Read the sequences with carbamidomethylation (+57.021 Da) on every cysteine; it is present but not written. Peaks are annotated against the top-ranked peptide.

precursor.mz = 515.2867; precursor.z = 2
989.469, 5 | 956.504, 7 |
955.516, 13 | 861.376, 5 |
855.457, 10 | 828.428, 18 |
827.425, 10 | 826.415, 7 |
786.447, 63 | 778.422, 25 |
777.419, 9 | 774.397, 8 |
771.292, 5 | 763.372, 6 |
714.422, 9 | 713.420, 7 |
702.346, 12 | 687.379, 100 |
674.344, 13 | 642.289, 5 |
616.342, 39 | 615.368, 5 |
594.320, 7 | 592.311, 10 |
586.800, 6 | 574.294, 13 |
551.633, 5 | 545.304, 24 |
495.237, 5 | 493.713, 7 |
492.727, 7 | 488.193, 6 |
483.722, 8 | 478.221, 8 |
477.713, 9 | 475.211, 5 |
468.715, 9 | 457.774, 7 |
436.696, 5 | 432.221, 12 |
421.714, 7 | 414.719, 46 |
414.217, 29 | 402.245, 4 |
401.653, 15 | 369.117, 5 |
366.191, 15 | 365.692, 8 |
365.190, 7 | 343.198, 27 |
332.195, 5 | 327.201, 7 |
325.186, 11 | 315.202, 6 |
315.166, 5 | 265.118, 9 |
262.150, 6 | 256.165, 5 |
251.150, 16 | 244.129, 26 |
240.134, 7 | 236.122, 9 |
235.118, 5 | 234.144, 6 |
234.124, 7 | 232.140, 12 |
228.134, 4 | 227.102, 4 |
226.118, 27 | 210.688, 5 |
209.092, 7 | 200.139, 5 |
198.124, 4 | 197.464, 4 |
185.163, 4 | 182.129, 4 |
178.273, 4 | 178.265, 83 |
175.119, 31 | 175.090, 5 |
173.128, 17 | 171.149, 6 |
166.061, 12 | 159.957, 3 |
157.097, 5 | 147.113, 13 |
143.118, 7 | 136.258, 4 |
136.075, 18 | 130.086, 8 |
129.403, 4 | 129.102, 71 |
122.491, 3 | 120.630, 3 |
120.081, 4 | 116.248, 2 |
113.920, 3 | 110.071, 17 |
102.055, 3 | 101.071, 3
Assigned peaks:
y1 +R 175.119
y2 +G 232.140
y4 +AE 432.221
y5 +L 545.304
y6 +A 616.342
y7 +A 687.379
y8 +V 786.447
y9^2 +K 457.774
b2 +DK 244.129
b3 +V 343.198
b9 855.457
b2-H2O 226.118
b2-NH3 227.102
b3-H2O 325.186
a3 315.202
AAL internal 256.165
AALA internal 327.201
Imm-E 102.055
Candidate: DKVAALAEGR
Certainty: almost certain
Other candidates: n/a
Calculated mass: 1028.5615 Da
Mass error: -2.5 ppm
Intensity explained: 34%
Neutral mass: 1028.559 Da

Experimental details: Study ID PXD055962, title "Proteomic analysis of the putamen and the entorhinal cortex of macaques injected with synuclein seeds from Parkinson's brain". Recorded for this sample: organism: Papio (baboon). Digested with trypsin. MS instrument: Orbitrap Fusion Lumos | fragmentation: HCD.